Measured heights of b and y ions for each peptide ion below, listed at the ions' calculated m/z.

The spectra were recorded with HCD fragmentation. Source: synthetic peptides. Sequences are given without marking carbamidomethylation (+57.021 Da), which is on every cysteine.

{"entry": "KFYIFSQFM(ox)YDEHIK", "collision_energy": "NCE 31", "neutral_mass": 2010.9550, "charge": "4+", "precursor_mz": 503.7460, "peak_list": [[1098.492, 17, "y8"], [951.424, 14, "y7"], [804.389, 48, "y6"], [786.419, 5, "b6"], [699.386, 37, "b5"], [657.295, 19, "y10²⁺"], [641.325, 30, "y5"], [552.318, 100, "b4"], [549.750, 33, "y8²⁺"], [526.298, 21, "y4"], [476.216, 16, "y7²⁺"], [439.234, 36, "b3"], [402.698, 7, "y6²⁺"], [397.256, 12, "y3"], [276.171, 24, "b2"], [260.197, 19, "y2"], [147.113, 46, "y1"]]}

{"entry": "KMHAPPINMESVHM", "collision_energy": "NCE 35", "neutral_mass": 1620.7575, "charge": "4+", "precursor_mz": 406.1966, "peak_list": [[889.471, 5, "b8"], [775.428, 9, "b7"], [733.301, 3, "y6"], [662.344, 3, "b6"], [602.260, 20, "y5"], [565.292, 13, "b5"], [510.760, 2, "b9²⁺"], [473.218, 40, "y4"], [468.239, 23, "b4"], [445.239, 30, "b8²⁺"], [397.202, 10, "b3"], [388.218, 32, "b7²⁺"], [386.186, 12, "y3"], [331.676, 86, "b6²⁺"], [287.117, 100, "y2"], [283.149, 40, "b5²⁺"], [260.143, 2, "b2"], [237.112, 1, "y4²⁺"], [234.623, 2, "b4²⁺"], [199.104, 2, "b3²⁺"], [150.058, 50, "y1"]]}

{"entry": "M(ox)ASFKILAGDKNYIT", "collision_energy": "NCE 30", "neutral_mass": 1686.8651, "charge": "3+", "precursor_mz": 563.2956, "peak_list": [[881.436, 10, "y8"], [878.480, 10, "b8"], [810.399, 15, "y7"], [807.443, 9, "b7"], [784.911, 15, "b14²⁺"], [728.369, 31, "b13²⁺"], [694.359, 27, "b6"], [646.837, 22, "b12²⁺"], [581.275, 7, "b5"], [554.306, 13, "y10²⁺"], [453.180, 7, "b4"], [404.225, 6, "b7²⁺"], [233.150, 16, "y2"], [219.080, 30, "b2"], [120.066, 100, "y1"]]}

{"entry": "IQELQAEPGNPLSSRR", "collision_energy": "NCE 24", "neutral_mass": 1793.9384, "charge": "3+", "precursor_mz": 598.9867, "peak_list": [[983.538, 1, "y9"], [841.434, 10, "y15²⁺"], [812.415, 1, "b7"], [777.405, 100, "y14²⁺"], [715.421, 1, "y6"], [712.884, 34, "y13²⁺"], [683.372, 1, "b6"], [656.342, 35, "y12²⁺"], [612.335, 3, "b5"], [592.313, 32, "y11²⁺"], [556.794, 9, "y10²⁺"], [492.273, 18, "y9²⁺"], [484.277, 6, "b4"], [415.236, 1, "y7²⁺"], [371.193, 17, "b3"], [358.214, 1, "y6²⁺"], [242.150, 29, "b2"], [175.119, 1, "y1"]]}

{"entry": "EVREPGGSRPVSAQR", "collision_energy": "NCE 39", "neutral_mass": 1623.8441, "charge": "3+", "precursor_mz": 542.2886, "peak_list": [[812.390, 5, "b8"], [725.873, 14, "b14²⁺"], [725.358, 6, "b7"], [668.336, 4, "b6"], [661.844, 17, "b13²⁺"], [657.368, 74, "y6"], [626.326, 12, "b12²⁺"], [620.823, 21, "y12²⁺"], [611.315, 3, "b5"], [582.810, 4, "b11²⁺"], [560.315, 14, "y5"], [556.302, 100, "y11²⁺"], [533.275, 2, "b10²⁺"], [514.262, 16, "b4"], [507.776, 12, "y10²⁺"], [484.749, 20, "b9²⁺"], [479.265, 2, "y9²⁺"], [461.247, 30, "y4"], [450.754, 1, "y8²⁺"], [407.238, 1, "y7²⁺"], [385.219, 13, "b3"], [374.215, 5, "y3"], [329.188, 8, "y6²⁺"], [303.178, 2, "y2"], [229.118, 3, "b2"], [175.119, 41, "y1"]]}

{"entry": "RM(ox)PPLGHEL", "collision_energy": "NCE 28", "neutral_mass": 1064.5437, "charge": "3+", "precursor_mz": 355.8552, "peak_list": [[668.355, 4, "b6"], [665.362, 14, "y6"], [568.309, 11, "y5"], [455.229, 17, "y8²⁺"], [455.225, 17, "y4"], [401.197, 7, "b3"], [398.203, 9, "y3"], [381.711, 3, "y7²⁺"], [333.184, 2, "y6²⁺"], [304.144, 100, "b2"], [201.102, 2, "b3²⁺"], [152.576, 4, "b2²⁺"], [132.102, 9, "y1"]]}

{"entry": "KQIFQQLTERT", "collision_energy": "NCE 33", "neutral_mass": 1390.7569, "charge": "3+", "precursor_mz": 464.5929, "peak_list": [[886.515, 1, "b7"], [875.458, 1, "y7"], [773.430, 9, "b6"], [747.400, 12, "y6"], [645.372, 15, "b5"], [619.341, 36, "y5"], [568.309, 1, "y9²⁺"], [517.313, 25, "b4"], [506.257, 100, "y4"], [443.761, 1, "b7²⁺"], [405.209, 31, "y3"], [387.219, 4, "b6²⁺"], [370.245, 30, "b3"], [323.190, 12, "b5²⁺"], [310.174, 1, "y5²⁺"], [276.167, 11, "y2"], [259.160, 1, "b4²⁺"], [257.161, 5, "b2"], [253.632, 4, "y4²⁺"], [120.066, 3, "y1"]]}

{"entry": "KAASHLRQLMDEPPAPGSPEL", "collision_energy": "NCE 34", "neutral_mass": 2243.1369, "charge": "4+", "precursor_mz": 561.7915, "peak_list": [[1251.663, 2, "b11"], [1005.595, 2, "b9"], [943.981, 4, "b18²⁺"], [943.975, 4, "y17²⁺"], [900.465, 7, "b17²⁺"], [864.446, 10, "y9"], [823.428, 56, "b15²⁺"], [787.909, 11, "b14²⁺"], [767.393, 6, "y8"], [764.453, 1, "b7"], [739.383, 35, "b13²⁺"], [690.856, 100, "b12²⁺"], [682.342, 12, "y19³⁺"], [670.341, 4, "y7"], [626.335, 63, "b11²⁺"], [608.352, 3, "b6"], [600.646, 1, "b17³⁺"], [599.304, 28, "y6"], [568.821, 15, "b10²⁺"], [549.287, 2, "b15³⁺"], [525.608, 3, "b14³⁺"], [503.301, 16, "b9²⁺"], [495.267, 6, "b5"], [493.258, 37, "b13³⁺"], [460.907, 14, "b12³⁺"], [446.759, 4, "b8²⁺"], [445.229, 4, "y4"], [417.892, 13, "b11³⁺"], [382.730, 1, "b7²⁺"], [358.197, 48, "y3"], [335.870, 1, "b9³⁺"], [298.175, 4, "b8³⁺"], [271.176, 3, "b3"], [261.145, 4, "y2"], [248.137, 1, "b5²⁺"], [200.139, 3, "b2"], [132.102, 96, "y1"]]}

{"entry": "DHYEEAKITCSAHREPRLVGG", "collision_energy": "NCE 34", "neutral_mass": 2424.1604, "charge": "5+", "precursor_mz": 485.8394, "peak_list": [[873.374, 2, "b7"], [776.904, 18, "y14²⁺"], [745.279, 15, "b6"], [727.410, 3, "y7"], [720.362, 44, "y13²⁺"], [674.242, 17, "b5"], [670.678, 4, "y18³⁺"], [669.838, 23, "y12²⁺"], [642.292, 5, "b16³⁺"], [627.664, 3, "y17³⁺"], [598.367, 19, "y6"], [589.823, 59, "y11²⁺"], [584.649, 6, "y16³⁺"], [560.970, 11, "y15³⁺"], [546.307, 41, "y10²⁺"], [545.199, 22, "b4"], [544.256, 10, "b9²⁺"], [518.272, 7, "y14³⁺"], [510.789, 69, "y9²⁺"], [493.733, 8, "b8²⁺"], [480.577, 8, "y13³⁺"], [446.895, 3, "y12³⁺"], [442.259, 11, "y8²⁺"], [416.156, 34, "b3"], [393.551, 2, "y11³⁺"], [364.540, 2, "y10³⁺"], [363.173, 2, "b9³⁺"], [340.861, 5, "y9³⁺"], [337.624, 2, "b5²⁺"], [253.093, 100, "b2"], [232.129, 2, "y3"], [133.061, 39, "y2"], [127.050, 1, "b2²⁺"]]}

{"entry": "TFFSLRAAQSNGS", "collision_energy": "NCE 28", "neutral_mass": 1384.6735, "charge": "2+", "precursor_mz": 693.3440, "peak_list": [[1137.565, 50, "y11"], [1109.574, 38, "b10"], [1022.542, 82, "b9"], [990.496, 25, "y10"], [903.464, 14, "y9"], [894.483, 46, "b8"], [823.446, 11, "b7"], [790.380, 17, "y8"], [752.409, 28, "b6"], [640.823, 15, "b12²⁺"], [612.312, 8, "b11²⁺"], [569.286, 5, "y11²⁺"], [555.291, 8, "b10²⁺"], [492.205, 8, "y5"], [483.224, 6, "b4"], [396.192, 15, "b3"], [364.146, 13, "y4"], [277.114, 9, "y3"], [249.123, 100, "b2"], [163.071, 10, "y2"], [106.050, 9, "y1"]]}